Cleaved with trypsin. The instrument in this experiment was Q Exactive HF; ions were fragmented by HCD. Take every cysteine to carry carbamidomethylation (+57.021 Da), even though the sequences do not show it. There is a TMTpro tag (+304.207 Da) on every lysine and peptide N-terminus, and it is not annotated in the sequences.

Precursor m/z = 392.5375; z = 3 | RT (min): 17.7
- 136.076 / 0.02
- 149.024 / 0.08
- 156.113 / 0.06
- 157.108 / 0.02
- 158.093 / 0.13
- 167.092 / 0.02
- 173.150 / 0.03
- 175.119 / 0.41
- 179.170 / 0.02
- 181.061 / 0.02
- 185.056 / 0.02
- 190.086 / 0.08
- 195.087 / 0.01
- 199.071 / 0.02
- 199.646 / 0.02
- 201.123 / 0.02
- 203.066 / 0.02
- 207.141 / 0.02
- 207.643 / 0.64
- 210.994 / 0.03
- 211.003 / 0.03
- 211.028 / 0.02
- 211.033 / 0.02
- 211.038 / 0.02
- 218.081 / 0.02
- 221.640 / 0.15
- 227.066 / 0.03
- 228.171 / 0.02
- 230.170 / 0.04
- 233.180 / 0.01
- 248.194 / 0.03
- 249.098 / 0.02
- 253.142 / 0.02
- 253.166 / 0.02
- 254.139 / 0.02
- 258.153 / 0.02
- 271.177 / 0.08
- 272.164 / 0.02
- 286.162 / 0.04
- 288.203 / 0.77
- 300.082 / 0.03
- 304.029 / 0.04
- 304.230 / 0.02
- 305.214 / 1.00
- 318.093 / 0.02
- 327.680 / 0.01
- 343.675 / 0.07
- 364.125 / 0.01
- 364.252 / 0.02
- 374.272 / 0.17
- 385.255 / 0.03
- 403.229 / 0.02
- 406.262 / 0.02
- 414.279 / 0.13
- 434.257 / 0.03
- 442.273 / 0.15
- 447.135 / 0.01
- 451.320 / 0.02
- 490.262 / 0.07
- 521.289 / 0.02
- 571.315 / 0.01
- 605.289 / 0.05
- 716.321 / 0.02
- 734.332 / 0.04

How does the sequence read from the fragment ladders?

The 3+ precursor at m/z 392.5375 corresponds to a neutral mass of 1174.591 Da.

y series, C-terminal end first, starting from the mass of water plus a proton (19.018):
y1 175.119: +156.101 = R
y2 288.203: +113.084 = L/I
y3 403.229: +115.026 = D
y4 490.262: +87.033 = S
y5 605.289: +115.027 = D
y6 734.332: +129.043 = E
Taking the last y ion from MH+ leaves 441.27 = H with the terminal +304.21

b series read N-terminus first; origin at a proton (1.007):
b1 442.273: +441.266 = H with the terminal +304.21
b2 571.315: +129.042 = E

Matched peptide: HEDSDIR. Calculated mass: 1174.590 Da. The masses do not tell L from I, so that choice is not read from the ladders.

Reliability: 99%
Interpreted peaks: 305.214 -> tag ion, 288.203 -> y2, 175.119 -> y1, 442.273 -> b1, 221.640 -> b1^2, 158.093 -> y1-17, 414.279 -> a1, 271.177 -> y2-17, 490.262 -> y4, 343.675 -> b3^2, 605.289 -> y5, 286.162 -> b2^2, 734.332 -> y6, 300.082 -> internal DSD-18, 318.093 -> internal DSD, 203.066 -> internal DS, 157.108 -> y1-18, 403.229 -> y3, 716.321 -> y6-18, 185.056 -> internal DS-18, 447.135 -> internal EDSD, 571.315 -> b2